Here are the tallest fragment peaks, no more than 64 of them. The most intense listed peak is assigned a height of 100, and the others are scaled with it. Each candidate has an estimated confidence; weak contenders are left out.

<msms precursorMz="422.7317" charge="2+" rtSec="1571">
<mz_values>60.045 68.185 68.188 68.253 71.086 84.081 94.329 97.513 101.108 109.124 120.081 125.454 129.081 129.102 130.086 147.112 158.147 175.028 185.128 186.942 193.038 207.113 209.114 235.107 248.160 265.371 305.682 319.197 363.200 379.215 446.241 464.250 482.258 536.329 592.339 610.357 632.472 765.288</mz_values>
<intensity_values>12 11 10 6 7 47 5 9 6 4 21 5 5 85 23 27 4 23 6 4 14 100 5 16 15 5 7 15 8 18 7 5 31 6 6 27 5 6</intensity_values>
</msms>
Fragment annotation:
147.112,y1 +K
248.160,y2 +T
319.197,y3 +A
482.258,y4 +Y
610.357,y5 +K
305.682,y5^2+
379.215,y6^2+ +F
235.107,b2 +SF
363.200,b3 +K
129.102,y1-18
130.086,y1-17
464.250,y4-18
592.339,y5-18
60.045,a1
207.113,a2
84.081,imm K-17
101.108,imm K
120.081,imm F
Candidate: SFKYATK, 99%
Modifications: none | Formula: C40H61N9O11 | Precursor mass error: -0.2 ppm | Explained intensity: 76% | Bonds covered: 6 of 6 | Residues the ladder does not order: none

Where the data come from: Species listed for the study: Leishmania tarentolae and Trypanosoma cruzi cruzi. The proteins were cleaved with trypsin. Data were collected on Q Exactive.